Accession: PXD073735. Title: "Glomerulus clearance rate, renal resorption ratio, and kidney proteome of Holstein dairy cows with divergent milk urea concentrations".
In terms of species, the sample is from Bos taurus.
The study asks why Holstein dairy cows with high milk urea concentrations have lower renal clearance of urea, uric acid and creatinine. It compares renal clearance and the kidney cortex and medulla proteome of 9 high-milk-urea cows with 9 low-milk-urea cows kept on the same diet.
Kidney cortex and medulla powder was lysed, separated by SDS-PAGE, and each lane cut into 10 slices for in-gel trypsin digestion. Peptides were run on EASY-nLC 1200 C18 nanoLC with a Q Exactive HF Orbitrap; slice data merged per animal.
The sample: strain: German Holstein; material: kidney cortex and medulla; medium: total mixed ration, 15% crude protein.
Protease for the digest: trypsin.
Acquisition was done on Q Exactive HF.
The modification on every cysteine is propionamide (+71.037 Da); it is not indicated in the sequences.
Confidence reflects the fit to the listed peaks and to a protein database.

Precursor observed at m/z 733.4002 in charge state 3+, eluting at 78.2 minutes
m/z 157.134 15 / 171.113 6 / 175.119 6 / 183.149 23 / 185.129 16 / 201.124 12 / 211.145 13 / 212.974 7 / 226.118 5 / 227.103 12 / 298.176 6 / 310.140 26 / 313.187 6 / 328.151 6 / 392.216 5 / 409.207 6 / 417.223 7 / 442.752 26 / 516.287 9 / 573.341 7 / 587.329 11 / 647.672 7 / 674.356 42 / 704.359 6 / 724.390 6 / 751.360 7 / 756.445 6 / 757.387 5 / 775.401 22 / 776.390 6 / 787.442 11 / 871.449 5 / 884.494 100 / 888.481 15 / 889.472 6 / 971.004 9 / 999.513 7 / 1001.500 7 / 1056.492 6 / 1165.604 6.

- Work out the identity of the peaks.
  417.22 y3+
516.29 y4+
587.33 y5+
674.36 y6+
787.44 y7+
884.49 y8+
442.75 y8++
185.13 b2+
313.19 b3+
573.34 b5+
775.40 b7+
888.48 b8+
757.39 b7-H2O+
871.45 b8-NH3+
157.13 a2+
171.11 internal AV
183.15 internal IP-CO
201.12 internal LS
211.15 internal IP
227.10 internal PE
298.18 internal TVP
310.14 internal PET-H2O
328.15 internal PET

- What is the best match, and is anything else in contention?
  IAQFLSDIPETVPLSAVNRQ
Probability: 0.99
Could also be: none

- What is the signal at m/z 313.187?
  For m/z 313.187, the assignment is b3+: the first 3 residues (IAQ), charge 1+.

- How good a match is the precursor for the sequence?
  We calculate m/z 733.3987, so the error is +2.0 ppm.